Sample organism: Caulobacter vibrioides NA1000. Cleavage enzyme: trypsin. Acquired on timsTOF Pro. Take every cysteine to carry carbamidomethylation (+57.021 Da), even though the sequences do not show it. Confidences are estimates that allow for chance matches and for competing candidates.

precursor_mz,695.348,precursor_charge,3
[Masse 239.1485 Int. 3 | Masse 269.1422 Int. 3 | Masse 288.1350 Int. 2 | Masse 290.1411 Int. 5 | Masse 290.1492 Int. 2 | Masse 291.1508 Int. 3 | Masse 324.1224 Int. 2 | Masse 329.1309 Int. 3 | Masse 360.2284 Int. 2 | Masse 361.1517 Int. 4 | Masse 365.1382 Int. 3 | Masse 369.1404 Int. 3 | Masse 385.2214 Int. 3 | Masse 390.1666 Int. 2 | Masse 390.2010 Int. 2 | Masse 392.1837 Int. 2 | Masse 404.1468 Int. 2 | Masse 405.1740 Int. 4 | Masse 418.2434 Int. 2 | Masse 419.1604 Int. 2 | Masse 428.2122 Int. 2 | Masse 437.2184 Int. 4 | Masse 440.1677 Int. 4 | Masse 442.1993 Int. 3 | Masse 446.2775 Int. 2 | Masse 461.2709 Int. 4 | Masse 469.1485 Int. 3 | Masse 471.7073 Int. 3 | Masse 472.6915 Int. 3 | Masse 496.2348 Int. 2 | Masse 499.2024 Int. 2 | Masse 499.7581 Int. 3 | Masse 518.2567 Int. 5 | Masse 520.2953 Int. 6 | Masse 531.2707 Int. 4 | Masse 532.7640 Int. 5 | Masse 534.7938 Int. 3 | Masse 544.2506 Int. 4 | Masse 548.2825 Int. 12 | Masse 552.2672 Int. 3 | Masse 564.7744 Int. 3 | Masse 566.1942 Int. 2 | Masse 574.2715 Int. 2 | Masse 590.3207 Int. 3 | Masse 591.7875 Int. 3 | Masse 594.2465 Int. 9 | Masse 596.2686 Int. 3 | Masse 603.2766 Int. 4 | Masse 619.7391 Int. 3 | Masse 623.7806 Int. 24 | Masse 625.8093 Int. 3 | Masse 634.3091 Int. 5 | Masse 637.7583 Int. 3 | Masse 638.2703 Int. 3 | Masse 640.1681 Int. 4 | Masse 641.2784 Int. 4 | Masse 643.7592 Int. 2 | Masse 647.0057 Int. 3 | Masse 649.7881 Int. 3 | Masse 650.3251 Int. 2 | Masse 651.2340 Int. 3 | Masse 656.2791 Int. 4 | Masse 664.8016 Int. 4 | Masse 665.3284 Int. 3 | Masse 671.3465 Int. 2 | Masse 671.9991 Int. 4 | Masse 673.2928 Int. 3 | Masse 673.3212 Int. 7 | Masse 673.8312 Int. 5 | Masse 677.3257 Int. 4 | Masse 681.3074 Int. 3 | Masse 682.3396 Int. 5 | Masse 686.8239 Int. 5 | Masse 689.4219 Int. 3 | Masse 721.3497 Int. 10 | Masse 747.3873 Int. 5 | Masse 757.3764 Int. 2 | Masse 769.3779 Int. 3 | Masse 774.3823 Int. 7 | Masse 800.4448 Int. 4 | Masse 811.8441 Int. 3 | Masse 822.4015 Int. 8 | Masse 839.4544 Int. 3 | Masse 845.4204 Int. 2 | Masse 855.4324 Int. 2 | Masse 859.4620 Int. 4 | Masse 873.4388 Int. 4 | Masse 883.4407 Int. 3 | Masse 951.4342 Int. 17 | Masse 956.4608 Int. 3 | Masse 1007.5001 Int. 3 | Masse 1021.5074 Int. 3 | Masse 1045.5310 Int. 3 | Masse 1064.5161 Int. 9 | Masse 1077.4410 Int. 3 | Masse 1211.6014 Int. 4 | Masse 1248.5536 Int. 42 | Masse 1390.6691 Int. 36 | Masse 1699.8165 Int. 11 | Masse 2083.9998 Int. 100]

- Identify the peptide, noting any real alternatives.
    AGQKYPEVFIETSTKDDR - 99%

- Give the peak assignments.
  290.1492 is y2, 360.2284 is int(VFI), 385.2214 is b4, 390.1666 is int(YPE), 390.2010 is int(FIE), 405.1740 is y3, 437.2184 is b8^2, 518.2567 is int(KYPE), 532.7640 is y9^2, 548.2825 is b5, 634.3091 is y5, 673.8312 is b12-17^2, 682.3396 is b12^2, 721.3497 is y6, 774.3823 is b7, 822.4015 is y7, 855.4324 is b8-18, 873.4388 is b8, 951.4342 is y8, 1064.5161 is y9, 1211.6014 is y10, 1699.8165 is y14

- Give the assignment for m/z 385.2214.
  m/z 385.2214 is labelled b4, which refers to the first 4 residues (AGQK), charge 1+.

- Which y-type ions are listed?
  y2, y3, y5, y6, y7, y8, y9, y10 and y14.

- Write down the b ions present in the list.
  b4, b5, b7, b8 and b12.

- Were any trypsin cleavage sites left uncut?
  The enzyme failed to cut after K4 and K15, giving a count of 2.